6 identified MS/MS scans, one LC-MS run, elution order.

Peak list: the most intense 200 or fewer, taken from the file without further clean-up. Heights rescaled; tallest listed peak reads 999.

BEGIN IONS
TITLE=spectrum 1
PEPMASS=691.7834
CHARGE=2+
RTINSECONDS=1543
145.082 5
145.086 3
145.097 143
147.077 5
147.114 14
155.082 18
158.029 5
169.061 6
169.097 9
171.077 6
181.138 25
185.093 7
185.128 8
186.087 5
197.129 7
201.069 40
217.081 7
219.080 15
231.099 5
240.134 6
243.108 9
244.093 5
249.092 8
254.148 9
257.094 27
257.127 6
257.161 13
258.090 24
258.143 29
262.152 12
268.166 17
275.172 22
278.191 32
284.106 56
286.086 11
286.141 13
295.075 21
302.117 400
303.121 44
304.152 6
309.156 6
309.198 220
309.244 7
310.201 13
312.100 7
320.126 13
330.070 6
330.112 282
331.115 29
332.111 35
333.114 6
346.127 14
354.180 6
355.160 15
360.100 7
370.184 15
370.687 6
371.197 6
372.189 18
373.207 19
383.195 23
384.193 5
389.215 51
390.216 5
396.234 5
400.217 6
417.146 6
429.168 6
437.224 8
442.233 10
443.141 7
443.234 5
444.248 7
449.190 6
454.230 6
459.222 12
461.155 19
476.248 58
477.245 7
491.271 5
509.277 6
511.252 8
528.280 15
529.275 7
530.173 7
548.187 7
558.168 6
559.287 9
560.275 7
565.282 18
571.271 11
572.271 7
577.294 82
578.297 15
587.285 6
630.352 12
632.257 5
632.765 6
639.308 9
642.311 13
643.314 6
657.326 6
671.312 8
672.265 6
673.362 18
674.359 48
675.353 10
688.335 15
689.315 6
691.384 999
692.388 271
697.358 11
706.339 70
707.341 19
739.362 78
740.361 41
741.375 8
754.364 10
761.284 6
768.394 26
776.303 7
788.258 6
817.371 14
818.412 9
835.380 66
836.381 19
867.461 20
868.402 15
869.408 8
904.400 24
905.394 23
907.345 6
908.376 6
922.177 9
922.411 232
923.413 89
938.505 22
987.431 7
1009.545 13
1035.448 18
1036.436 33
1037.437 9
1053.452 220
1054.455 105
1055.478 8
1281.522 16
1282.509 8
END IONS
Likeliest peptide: TC[+125.0477]MSEETSNQK (prob. 90%)
Species: Homo sapiens
Observed mass: 1381.552 Da
Assigned peaks:
* 302.117 = a2
* 330.112 = b2
* 922.411 = y8
* 1053.452 = y9
* 1054.455 = y9 13C
* 923.413 = y8 13C
* 577.294 = y5
* 706.339 = y6
* 835.380 = y7
* 476.248 = y4
* 389.215 = y3
* 303.121 = a2 13C
* 201.069 = MS-H2O internal
* 1036.436 = y9-NH3
* 258.143 = y2-NH3
* 331.115 = b2 13C
* 904.400 = y8-H2O
* 275.172 = y2
* 461.155 = b3
* 707.341 = y6 13C
* 836.381 = y7 13C
* 1035.448 = y9-H2O
* 372.189 = y3-NH3
* 1281.522 = y10
* 578.297 = y5 13C
* 219.080 = MS internal
* 817.371 = y7-H2O
* 346.127 = SEE internal
* 147.114 = y1
* 257.161 = y2-H2O
* 459.222 = y4-NH3
* 559.287 = y5-H2O
* 243.108 = NQ internal
* 1037.437 = y9-NH3 13C
* 548.187 = b4
* 443.141 = b3-H2O
* 560.275 = y5-NH3
* 312.100 = b2-H2O
* 217.081 = SE internal
* 530.173 = b4-H2O
* 788.258 = b6-H2O
* 689.315 = y6-NH3
* 632.257 = y10-H2O 2+
* 231.099 = ET internal
* 390.216 = y3 13C

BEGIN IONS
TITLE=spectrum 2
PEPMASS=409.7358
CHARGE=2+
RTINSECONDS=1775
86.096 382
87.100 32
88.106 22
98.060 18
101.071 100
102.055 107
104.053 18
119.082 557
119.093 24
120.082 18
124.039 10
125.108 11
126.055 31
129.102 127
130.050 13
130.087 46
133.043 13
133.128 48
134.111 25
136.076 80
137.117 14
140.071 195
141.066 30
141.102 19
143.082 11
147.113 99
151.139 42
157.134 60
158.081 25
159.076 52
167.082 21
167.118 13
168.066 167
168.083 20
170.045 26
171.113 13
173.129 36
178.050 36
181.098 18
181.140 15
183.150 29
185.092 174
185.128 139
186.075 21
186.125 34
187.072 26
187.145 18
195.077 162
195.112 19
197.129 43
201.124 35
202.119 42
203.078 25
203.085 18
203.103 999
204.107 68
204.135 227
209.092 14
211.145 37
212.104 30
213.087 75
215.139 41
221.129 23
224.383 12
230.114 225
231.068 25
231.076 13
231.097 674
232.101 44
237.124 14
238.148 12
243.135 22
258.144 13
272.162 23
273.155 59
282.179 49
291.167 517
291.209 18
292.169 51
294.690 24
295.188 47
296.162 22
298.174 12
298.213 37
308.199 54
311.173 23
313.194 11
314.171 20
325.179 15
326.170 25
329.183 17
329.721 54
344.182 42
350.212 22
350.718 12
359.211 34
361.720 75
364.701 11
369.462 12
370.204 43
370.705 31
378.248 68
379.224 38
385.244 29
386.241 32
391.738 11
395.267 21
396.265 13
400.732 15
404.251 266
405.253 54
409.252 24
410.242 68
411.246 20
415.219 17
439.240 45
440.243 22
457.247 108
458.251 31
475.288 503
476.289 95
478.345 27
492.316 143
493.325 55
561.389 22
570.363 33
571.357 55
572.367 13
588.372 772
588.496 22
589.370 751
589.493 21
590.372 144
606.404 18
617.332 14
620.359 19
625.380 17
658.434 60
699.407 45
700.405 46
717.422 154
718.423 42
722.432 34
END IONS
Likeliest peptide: TEIALSGK (prob. 99%)
Calculated mass: 817.4545 Da
Cleavages seen: 7 of 7
Species: Homo sapiens
Observed mass: 817.457 Da
Assigned peaks:
* 203.103 = a2
* 588.372 = y6
* 231.097 = b2
* 291.167 = y3
* 475.288 = y5
* 86.096 = L/I immonium
* 404.251 = y4
* 204.135 = y2
* 717.422 = y7
* 185.128 = IA internal
* 129.102 = y1-H2O
* 102.055 = E immonium
* 147.113 = y1
* 476.289 = y5 13C
* 213.087 = b2-H2O
* 204.107 = a2 13C
* 157.134 = IA-CO internal
* 273.155 = y3-H2O
* 405.253 = y4 13C
* 292.169 = y3 13C
* 130.087 = y1-NH3
* 699.407 = y7-H2O
* 232.101 = b2 13C
* 344.182 = b3
* 718.423 = y7 13C
* 215.139 = EI-CO internal
* 298.213 = IAL internal
* 173.129 = LS-CO internal
* 201.124 = LS internal
* 359.211 = y7 2+
* 186.125 = y2-H2O
* 570.363 = y6-H2O
* 386.241 = y4-H2O
* 87.100 = L/I immonium 13C
* 385.244 = IALS internal
* 326.170 = b3-H2O
* 294.690 = y6 2+
* 272.162 = ALS internal
* 243.135 = EI internal
* 296.162 = EIA-H2O internal
* 314.171 = EIA internal
* 415.219 = b4
* 329.183 = ALSG internal
* 400.732 = p-H2O 2+
* 258.144 = LSG internal
* 238.148 = y5 2+

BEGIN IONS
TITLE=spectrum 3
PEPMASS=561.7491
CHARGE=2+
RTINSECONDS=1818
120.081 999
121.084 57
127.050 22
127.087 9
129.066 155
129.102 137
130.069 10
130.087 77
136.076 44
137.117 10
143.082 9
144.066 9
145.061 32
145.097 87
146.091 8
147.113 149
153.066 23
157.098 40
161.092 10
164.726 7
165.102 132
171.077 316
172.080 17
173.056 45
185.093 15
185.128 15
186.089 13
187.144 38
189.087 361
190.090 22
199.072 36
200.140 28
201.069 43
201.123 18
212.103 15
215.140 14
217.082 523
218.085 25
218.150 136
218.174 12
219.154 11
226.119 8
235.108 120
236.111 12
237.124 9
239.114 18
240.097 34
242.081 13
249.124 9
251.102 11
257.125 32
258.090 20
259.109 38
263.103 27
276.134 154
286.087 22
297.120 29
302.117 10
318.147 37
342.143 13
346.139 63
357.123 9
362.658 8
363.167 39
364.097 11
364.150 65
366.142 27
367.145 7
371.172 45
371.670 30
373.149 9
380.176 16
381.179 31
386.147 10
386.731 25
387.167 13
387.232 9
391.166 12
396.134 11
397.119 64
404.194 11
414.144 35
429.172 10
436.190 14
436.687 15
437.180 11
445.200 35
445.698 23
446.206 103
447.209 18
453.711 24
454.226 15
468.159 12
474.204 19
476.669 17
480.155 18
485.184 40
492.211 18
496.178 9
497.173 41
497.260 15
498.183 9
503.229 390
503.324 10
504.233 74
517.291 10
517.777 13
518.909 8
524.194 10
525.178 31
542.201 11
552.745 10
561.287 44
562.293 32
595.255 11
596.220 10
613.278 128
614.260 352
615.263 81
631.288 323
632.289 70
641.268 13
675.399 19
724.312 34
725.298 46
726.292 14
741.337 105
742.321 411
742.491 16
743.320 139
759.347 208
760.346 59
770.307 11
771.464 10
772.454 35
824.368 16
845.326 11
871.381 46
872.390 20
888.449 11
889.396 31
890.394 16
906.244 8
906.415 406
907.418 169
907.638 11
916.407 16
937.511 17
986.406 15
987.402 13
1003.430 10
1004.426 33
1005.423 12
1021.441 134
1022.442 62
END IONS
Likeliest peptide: TDFQQGC[+125.0477]AK (prob. 90%)
Species: Homo sapiens
Observed mass: 1121.484 Da
Assigned peaks:
* 120.081 = F immonium
* 217.082 = b2
* 742.321 = y6-NH3
* 906.415 = y7
* 503.229 = y4
* 189.087 = a2
* 614.260 = y5-NH3
* 631.288 = y5
* 759.347 = y6
* 907.418 = y7 13C
* 276.134 = FQ internal
* 147.113 = y1
* 743.320 = y6-NH3 13C
* 129.102 = y1-H2O
* 218.150 = y2
* 1021.441 = y8
* 235.108 = DF-CO internal
* 446.206 = y3
* 615.263 = y5-NH3 13C
* 130.087 = y1-NH3
* 504.233 = y4 13C
* 632.289 = y5 13C
* 364.150 = b3
* 346.139 = b3-H2O
* 1022.442 = y8 13C
* 760.346 = y6 13C
* 121.084 = F immonium 13C
* 485.184 = QGC[+125.0477]A internal
* 199.072 = b2-H2O
* 414.144 = QGC[+125.0477] internal
* 445.200 = y7-NH3 2+
* 257.125 = QQ internal
* 889.396 = y7-NH3
* 200.140 = y2-H2O
* 263.103 = DF internal
* 218.085 = b2 13C
* 453.711 = y7 2+
* 445.698 = y7-NH3 2+ 13C
* 190.090 = a2 13C
* 286.087 = GC[+125.0477] internal
* 258.090 = GC[+125.0477]-CO internal
* 474.204 = b4-H2O
* 492.211 = b4
* 201.123 = y2-NH3
* 447.209 = y3 13C
* 890.394 = y7-NH3 13C
* 380.176 = y6 2+
* 186.089 = QG internal
* 236.111 = DF-CO internal 13C
* 404.194 = FQQ internal
* 542.201 = QQGC[+125.0477] internal
* 219.154 = y2 13C
* 1003.430 = y8-H2O
* 552.745 = p-H2O 2+
* 357.123 = GC[+125.0477]A internal

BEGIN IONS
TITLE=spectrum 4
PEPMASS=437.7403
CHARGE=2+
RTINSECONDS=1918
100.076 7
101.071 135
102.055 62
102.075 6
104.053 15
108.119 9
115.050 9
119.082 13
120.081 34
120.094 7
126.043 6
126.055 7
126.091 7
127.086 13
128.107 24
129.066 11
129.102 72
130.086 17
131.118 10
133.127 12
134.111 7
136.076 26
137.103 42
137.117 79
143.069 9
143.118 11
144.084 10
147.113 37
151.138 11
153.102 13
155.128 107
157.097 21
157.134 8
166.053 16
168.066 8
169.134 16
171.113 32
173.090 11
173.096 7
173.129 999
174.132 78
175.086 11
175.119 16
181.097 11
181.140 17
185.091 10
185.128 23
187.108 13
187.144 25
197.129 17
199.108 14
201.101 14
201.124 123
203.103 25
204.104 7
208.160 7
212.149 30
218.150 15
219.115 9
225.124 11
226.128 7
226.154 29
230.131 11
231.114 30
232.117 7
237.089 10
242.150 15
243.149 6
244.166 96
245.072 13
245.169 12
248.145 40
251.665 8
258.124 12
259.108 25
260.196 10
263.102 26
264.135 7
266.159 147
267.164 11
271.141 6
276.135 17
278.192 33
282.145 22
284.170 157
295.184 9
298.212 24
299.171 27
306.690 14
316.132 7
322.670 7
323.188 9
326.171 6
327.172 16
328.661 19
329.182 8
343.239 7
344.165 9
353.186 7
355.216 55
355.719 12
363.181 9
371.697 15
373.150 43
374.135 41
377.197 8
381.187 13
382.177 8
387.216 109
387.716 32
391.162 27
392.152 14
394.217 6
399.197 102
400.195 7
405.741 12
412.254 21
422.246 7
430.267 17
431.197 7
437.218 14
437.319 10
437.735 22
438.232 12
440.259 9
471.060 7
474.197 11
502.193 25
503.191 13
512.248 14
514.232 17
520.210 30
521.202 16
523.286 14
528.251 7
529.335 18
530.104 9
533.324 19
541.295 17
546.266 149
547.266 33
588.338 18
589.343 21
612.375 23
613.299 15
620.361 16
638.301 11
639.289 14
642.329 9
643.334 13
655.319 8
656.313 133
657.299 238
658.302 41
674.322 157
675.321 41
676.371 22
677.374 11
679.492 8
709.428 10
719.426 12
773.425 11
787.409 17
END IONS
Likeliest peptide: TPM[Oxidation]VSVPK (prob. 90%)
Calculated mass: 873.4630 Da
Cleavages seen: 7 of 7
Species: Homo sapiens
Observed mass: 873.466 Da
Assigned peaks:
* 387.216 = y7 2+
* 244.166 = y2
* 129.102 = y1-H2O
* 355.216 = y7-CH4SO 2+
* 147.113 = y1
* 171.113 = a2
* 387.716 = y7 2+ 13C
* 226.154 = y2-H2O
* 612.375 = y6-CH4SO
* 676.371 = y6
* 282.145 = b3-CH4SO
* 412.254 = y4-H2O
* 529.335 = y5
* 514.232 = b5-H2O
* 130.086 = y1-NH3
* 430.267 = y4
* 613.299 = b6-H2O
* 104.053 = M immonium
* 199.108 = b2
* 355.719 = y7-CH4SO 2+ 13C
* 405.741 = p-CH4SO 2+
* 245.169 = y2 13C
* 181.097 = b2-H2O
* 773.425 = y7
* 677.374 = y6 13C
* 709.428 = y7-CH4SO
* 343.239 = y3

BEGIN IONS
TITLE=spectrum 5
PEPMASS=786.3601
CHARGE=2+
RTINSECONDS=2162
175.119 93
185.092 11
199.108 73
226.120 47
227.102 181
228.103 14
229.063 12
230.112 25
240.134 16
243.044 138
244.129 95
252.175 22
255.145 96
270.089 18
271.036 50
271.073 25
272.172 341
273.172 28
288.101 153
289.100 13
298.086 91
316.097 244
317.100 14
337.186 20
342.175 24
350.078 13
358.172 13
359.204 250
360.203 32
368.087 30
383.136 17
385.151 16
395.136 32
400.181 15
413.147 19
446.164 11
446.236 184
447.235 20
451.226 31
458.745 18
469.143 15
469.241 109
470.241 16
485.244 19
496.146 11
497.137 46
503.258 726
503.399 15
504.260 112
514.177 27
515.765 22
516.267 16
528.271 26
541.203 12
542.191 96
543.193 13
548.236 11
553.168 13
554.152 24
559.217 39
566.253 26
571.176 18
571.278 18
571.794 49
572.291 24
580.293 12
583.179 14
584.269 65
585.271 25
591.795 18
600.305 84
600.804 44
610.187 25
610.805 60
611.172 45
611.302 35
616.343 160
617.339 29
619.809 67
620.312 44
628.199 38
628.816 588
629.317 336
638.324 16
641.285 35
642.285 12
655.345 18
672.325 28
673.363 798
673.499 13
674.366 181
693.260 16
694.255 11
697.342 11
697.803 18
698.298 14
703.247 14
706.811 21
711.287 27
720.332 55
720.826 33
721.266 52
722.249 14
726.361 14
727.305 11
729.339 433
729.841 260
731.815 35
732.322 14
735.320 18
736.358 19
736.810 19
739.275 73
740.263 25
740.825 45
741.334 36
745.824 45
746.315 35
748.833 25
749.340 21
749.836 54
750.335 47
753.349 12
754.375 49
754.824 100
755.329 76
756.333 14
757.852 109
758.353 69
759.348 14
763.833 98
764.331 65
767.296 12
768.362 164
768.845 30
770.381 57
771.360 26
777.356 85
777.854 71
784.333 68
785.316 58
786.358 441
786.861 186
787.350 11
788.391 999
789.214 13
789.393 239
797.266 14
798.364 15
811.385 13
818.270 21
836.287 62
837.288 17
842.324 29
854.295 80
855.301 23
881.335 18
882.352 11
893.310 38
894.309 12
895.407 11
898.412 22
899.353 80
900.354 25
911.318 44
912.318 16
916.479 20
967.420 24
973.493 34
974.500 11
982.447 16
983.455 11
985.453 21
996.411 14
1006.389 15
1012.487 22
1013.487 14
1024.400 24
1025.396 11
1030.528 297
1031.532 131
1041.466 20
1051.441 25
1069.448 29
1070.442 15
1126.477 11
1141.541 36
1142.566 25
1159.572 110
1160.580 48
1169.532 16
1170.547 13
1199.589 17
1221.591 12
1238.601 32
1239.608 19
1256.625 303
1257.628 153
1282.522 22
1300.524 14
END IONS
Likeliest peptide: C[+125.0477]SPEK[+114.0429]DGLGSSPR (prob. 90%)
Species: Homo sapiens
Observed mass: 1570.706 Da
Assigned peaks:
* 788.391 = y8
* 673.363 = y7
* 503.258 = y5
* 628.816 = y11 2+
* 786.358 = p 2+
* 272.172 = y2
* 629.317 = y11 2+ 13C
* 1256.625 = y11
* 1030.528 = y9
* 359.204 = y3
* 316.097 = b2
* 789.393 = y8 13C
* 786.861 = p 2+ 13C
* 446.236 = y4
* 674.366 = y7 13C
* 227.102 = PE internal
* 616.343 = y6
* 288.101 = a2
* 1257.628 = y11 13C
* 1031.532 = y9 13C
* 504.260 = y5 13C
* 1159.572 = y10
* 469.241 = PEK[+114.0429] internal
* 255.145 = y2-NH3
* 542.191 = b4
* 175.119 = y1
* 298.086 = b2-H2O
* 777.356 = p-H2O 2+
* 899.353 = b6
* 199.108 = PE-CO internal
* 777.854 = p-H2O 2+ 13C
* 784.333 = b5
* 619.809 = y11-H2O 2+
* 584.269 = PEK[+114.0429]D internal
* 770.381 = y8-H2O
* 754.375 = PEK[+114.0429]DGL internal
* 1160.580 = y10 13C
* 620.312 = y11-H2O 2+ 13C
* 395.136 = b3-H2O
* 672.325 = y12 2+
* 273.172 = y2 13C
* 771.360 = y8-NH3
* 900.354 = b6 13C
* 585.271 = PEK[+114.0429]D internal 13C
* 342.175 = y3-NH3
* 515.765 = y9 2+
* 337.186 = y7 2+
* 485.244 = y5-H2O
* 413.147 = b3
* 571.278 = y10-H2O 2+
* 385.151 = a3
* 470.241 = PEK[+114.0429] internal 13C
* 516.267 = y9 2+ 13C
* 317.100 = b2 13C
* 756.333 = a5
* 228.103 = PE internal 13C
* 358.172 = K[+114.0429]D internal
* 543.193 = b4 13C
* 580.293 = y10 2+
* 1126.477 = b9
* 185.092 = SP internal

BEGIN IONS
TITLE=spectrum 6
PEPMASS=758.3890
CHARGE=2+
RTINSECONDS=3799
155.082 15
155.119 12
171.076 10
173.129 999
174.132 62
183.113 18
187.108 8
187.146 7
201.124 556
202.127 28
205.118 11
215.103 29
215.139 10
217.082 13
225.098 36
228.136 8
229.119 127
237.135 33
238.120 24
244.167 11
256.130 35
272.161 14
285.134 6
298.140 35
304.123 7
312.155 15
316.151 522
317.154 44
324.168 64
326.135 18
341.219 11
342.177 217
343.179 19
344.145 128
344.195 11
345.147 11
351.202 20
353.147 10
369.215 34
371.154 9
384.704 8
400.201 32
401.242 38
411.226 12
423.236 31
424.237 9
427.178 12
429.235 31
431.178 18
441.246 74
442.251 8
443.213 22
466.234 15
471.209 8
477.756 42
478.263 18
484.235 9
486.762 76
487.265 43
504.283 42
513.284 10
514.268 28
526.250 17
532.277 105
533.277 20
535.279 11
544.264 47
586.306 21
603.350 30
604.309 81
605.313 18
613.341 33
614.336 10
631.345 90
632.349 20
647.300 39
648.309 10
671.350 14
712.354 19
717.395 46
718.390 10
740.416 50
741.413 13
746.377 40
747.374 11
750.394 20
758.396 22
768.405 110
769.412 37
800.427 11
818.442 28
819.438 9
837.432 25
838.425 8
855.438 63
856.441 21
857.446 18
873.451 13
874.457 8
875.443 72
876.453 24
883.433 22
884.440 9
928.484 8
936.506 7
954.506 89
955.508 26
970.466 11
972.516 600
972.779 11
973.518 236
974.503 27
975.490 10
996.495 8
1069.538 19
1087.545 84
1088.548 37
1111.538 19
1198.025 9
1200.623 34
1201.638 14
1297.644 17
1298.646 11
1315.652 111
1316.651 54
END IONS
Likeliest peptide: TVDLDPGTLYVHSV (prob. 99%)
Calculated mass: 1514.7617 Da
Cleavages seen: 10 of 13
Species: Homo sapiens
Observed mass: 1514.763 Da
Assigned peaks:
* 173.129 = a2
* 972.516 = y9
* 201.124 = b2
* 316.151 = b3
* 973.518 = y9 13C
* 342.177 = y3
* 344.145 = DLD internal
* 229.119 = DL internal
* 1315.652 = y12
* 532.277 = PGTLY internal
* 631.345 = PGTLYV internal
* 954.506 = y9-H2O
* 1087.545 = y10
* 604.309 = y5
* 486.762 = y9 2+
* 441.246 = y4
* 324.168 = y3-H2O
* 174.132 = a2 13C
* 1316.651 = y12 13C
* 544.264 = b5
* 717.395 = y6
* 317.154 = b3 13C
* 487.265 = y9 2+ 13C
* 477.756 = y9-H2O 2+
* 401.242 = a4
* 1088.548 = y10 13C
* 225.098 = HS internal
* 298.140 = b3-H2O
* 256.130 = PGT internal
* 369.215 = PGTL internal
* 1200.623 = y11
* 237.135 = VH internal
* 400.201 = YVH internal
* 423.236 = y4-H2O
* 429.235 = b4
* 215.103 = VD internal
* 202.127 = b2 13C
* 818.442 = y7
* 955.508 = y9-H2O 13C
* 238.120 = PGT-H2O internal
* 443.213 = VDLD internal
* 632.349 = PGTLYV internal 13C
* 533.277 = PGTLY internal 13C
* 343.179 = y3 13C
* 1069.538 = y10-H2O
* 605.313 = y5 13C
* 183.113 = b2-H2O
* 526.250 = b5-H2O
* 1297.644 = y12-H2O
* 155.082 = PG internal
* 272.161 = GTL internal
* 411.226 = b4-H2O
* 1298.646 = y12-H2O 13C
* 345.147 = DLD internal 13C
* 205.118 = y2
* 800.427 = y7-H2O
* 215.139 = TL internal
* 513.284 = LYVH internal
* 371.154 = DPGT internal
* 819.438 = y7 13C
* 424.237 = y4-H2O 13C
* 187.108 = y2-H2O
* 442.251 = y4 13C
* 187.146 = TL-CO internal

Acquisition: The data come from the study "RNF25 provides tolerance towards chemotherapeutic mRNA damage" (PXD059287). Source organism: Homo sapiens. Sample details: strain: HAP1; material: cells; dose: 5 µM; time: 4 hours; extract: diGly (ubiquitin remnant) peptide enrichment. For digestion, trypsin was used. Note that the data were acquired on Q Exactive Plus with HCD fragmentation.